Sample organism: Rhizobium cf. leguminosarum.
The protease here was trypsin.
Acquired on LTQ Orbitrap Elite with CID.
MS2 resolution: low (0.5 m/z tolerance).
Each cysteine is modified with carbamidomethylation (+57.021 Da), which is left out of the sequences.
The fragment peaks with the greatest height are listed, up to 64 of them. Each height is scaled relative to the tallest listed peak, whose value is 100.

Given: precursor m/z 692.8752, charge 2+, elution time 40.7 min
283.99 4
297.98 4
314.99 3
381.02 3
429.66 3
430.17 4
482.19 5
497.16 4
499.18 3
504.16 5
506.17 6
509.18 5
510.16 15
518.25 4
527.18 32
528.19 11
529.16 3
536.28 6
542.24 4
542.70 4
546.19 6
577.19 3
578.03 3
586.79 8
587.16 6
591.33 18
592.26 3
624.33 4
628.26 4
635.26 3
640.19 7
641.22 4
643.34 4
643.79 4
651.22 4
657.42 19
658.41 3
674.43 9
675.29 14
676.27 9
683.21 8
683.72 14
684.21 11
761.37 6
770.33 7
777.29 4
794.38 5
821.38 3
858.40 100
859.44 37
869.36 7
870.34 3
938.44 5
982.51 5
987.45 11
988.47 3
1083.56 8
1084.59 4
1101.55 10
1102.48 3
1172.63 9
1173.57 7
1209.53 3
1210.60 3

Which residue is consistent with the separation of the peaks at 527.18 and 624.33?
The gap is 97.15, which matches proline (P), residue mass 97.05.

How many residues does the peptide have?
A total of 13 residues.

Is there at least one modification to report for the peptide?
None to report.

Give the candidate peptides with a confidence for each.
VLANEPGISETVR
Chance of being right: 99%

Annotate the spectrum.
y4 (504.16), y5 (591.33), y7 (761.37), y8 (858.40), y9 (987.45), y10 (1101.55), y11 (1172.63), y11(2+) (586.79), y12(2+) (643.34), b5 (527.18), b6 (624.33), b8 (794.38), b12 (1210.60), b5-18 (509.18), b5-17 (510.16), b8-17 (777.29), a5 (499.18), a10 (982.51), parent-18(2+) (683.72), b5 iso1 (528.19), y5 iso1 (592.26), y8 iso1 (859.44), y9 iso1 (988.47), y10 iso1 (1102.48), y11 iso1 (1173.57)

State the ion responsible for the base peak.
The m/z 858.40 peak is y8, meaning the last 8 residues (PGISETVR), charge 1+.

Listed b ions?
b5, b6, b8 and b12.

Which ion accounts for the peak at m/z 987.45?
Ion: y9. m/z: 987.45. Corresponds to the last 9 residues (EPGISETVR), charge 1+.

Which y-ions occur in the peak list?
y4, y5, y7, y8, y9, y10, y11 and y12.